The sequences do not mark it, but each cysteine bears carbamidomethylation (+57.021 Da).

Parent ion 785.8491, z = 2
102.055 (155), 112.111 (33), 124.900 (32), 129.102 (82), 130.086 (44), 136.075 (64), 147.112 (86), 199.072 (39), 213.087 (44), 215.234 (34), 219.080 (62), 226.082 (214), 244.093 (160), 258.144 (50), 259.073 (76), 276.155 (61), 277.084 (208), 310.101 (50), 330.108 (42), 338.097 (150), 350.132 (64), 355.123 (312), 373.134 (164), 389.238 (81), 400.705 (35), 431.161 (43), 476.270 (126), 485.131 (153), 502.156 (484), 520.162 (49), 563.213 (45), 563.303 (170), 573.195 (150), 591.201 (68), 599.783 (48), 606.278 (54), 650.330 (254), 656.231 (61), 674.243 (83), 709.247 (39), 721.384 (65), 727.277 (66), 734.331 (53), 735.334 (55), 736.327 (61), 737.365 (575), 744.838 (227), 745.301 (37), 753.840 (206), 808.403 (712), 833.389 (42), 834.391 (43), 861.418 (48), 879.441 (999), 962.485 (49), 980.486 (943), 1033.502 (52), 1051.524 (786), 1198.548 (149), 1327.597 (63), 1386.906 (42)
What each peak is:
- 147.112: y1
- 276.155: y2
- 389.238: y3
- 476.270: y4
- 563.303: y5
- 650.330: y6
- 737.365: y7
- 808.403: y8
- 879.441: y9
- 980.486: y10
- 1051.524: y11
- 1198.548: y12
- 599.783: y12²⁺
- 1327.597: y13
- 244.093: b2
- 373.134: b3
- 591.201: b5
- 129.102: y1-H2O
- 130.086: y1-NH3
- 258.144: y2-H2O
- 226.082: b2-H2O
- 355.123: b3-H2O
- 502.156: b4-H2O
- 573.195: b5-H2O
- 674.243: b6-H2O
- 102.055: a1
- 563.213: a5
- 219.080: int. M(ox)A
- 259.073: int. EM(ox)-H2O
- 277.084: int. EM(ox)
Assignment: ENEM(ox)ATAASSSSLEK
Estimated confidence: very strong, 99%
PTMs: oxidation on M4
Theoretical neutral mass: 1569.6828 Da
Error: +0.5 ppm
Precursor neutral mass: 1569.684 Da

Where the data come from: The specimen is from Homo sapiens. Recorded for this sample: fraction: 10. The peptide ions were fragmented by HCD.